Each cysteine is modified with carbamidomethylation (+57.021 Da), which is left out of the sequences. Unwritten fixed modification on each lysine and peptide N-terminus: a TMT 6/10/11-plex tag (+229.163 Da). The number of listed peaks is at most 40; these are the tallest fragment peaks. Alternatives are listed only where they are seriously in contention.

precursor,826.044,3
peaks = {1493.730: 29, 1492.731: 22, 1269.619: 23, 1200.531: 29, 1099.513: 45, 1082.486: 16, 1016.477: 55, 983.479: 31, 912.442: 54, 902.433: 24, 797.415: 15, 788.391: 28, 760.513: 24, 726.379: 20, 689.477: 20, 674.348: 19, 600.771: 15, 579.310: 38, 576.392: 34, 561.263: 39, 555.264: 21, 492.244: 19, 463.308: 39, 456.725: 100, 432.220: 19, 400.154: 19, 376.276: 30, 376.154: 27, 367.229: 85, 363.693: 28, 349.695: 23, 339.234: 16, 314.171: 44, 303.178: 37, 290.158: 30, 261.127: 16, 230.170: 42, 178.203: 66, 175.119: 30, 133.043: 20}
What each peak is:
133.04	imm C(cam)
175.12	y1
230.17	tag ion
261.13	int(LM(+15.99))
290.16	b3(2+)
303.18	y2
339.23	a1
363.69	b4(2+)
367.23	b1
432.22	y3
456.73	b6(2+)
492.24	b7(2+)
561.26	y4
579.31	b3
600.77	b9(2+)
674.35	y5
726.38	b4
788.39	y6
797.42	b5
902.43	y7
912.44	b6
983.48	b7
1016.48	y8
1099.51	y9-64
1200.53	b9
1269.62	y11-64
Sequence: HPDFADACGLM(+15.99)NNNIEEQR (prob. 99%)
Mods: oxidation on M11; Elemental formula: C99[13C]4H159N30[15N]O36S2; Calculated monoisotopic mass: 2475.1110 Da; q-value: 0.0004; Protein match: Dynamin-1-like protein (Dnm1l, Q8K1M6); Organism: Mus musculus; Residues whose order the peaks leave open: P2-D3, C8-G9, L10-M11

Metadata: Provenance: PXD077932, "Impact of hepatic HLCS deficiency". The biological source of the sample is Mus musculus. Conditions of this sample: run type: fraction series; material: liver; genotype: Hlcs floxed; time: 24 h fasted; tmt mix: eGFP-injected control and iCre-injected Hlcs liver knockout; fraction: 23. Peptides were generated by digestion with trypsin. MS2 spectra: HCD, acquired on Orbitrap Fusion Lumos.